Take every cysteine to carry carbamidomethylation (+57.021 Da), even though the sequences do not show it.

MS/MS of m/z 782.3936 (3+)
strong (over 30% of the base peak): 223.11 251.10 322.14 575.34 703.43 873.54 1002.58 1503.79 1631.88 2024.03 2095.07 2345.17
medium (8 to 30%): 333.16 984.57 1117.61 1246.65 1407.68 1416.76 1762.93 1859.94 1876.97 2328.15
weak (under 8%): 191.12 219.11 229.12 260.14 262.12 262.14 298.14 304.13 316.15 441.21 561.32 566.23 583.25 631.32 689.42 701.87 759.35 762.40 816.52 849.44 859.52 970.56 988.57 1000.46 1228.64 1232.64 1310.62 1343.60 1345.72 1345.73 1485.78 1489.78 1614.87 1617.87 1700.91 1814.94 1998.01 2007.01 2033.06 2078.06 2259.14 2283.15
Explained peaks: 575.34 = y(5) | 703.43 = y(6) | 816.52 = y(7) | 873.54 = y(8) | 1002.58 = y(9) | 1117.61 = y(10) | 1246.65 = y(11) | 1345.72 = y(12) | 1416.76 = y(13) | 1503.79 = y(14) | 1631.88 = y(15) | 1762.93 = y(16) | 1876.97 = y(17) | 2024.03 = y(18) | 2095.07 = y(19) | 251.10 = b(2) | 322.14 = b(3) | 583.25 = b(5) | 1000.46 = b(9) | 1343.60 = b(12) | 1998.01 = b(18) | 984.57 = y(9)-H2O | 1228.64 = y(11)-H2O | 1485.78 = y(14)-H2O | 1614.87 = y(15)-NH3 | 1859.94 = y(17)-NH3 | 2007.01 = y(18)-NH3 | 2078.06 = y(19)-NH3 | 304.13 = b(3)-H2O | 566.23 = b(5)-NH3 | 223.11 = a(2) | 2345.17 = p | 191.12 = int AF-CO | 219.11 = int AF | 229.12 = int VE | 260.14 = int MK | 262.12 = int FN | 333.16 = int AFN
Proposed peptide: SYAFNMKSAVEDEGLKGK(+42.05)ISE [good, 85%]
Monoisotopic mass: 2344.1621 Da
Share of listed intensity explained: 87%
Protein: Heat shock 70 kDa protein 1A (HSPA1A, P0DMV8)
Measured neutral mass: 2344.159 Da
Order taken from the database: S1-Y2, G17-K18, I19-E21

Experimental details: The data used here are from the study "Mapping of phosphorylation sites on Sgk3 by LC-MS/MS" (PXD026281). Species sampled: Homo sapiens. Sample conditions: strain: HEK 293T cells (expression host); material: purified recombinant Sgk3 protein; extract: GluC digest. Protease: Glu-C. What were the spectra measured on? Q Exactive. Charge deconvolution was applied to those fragments whose charge was readable.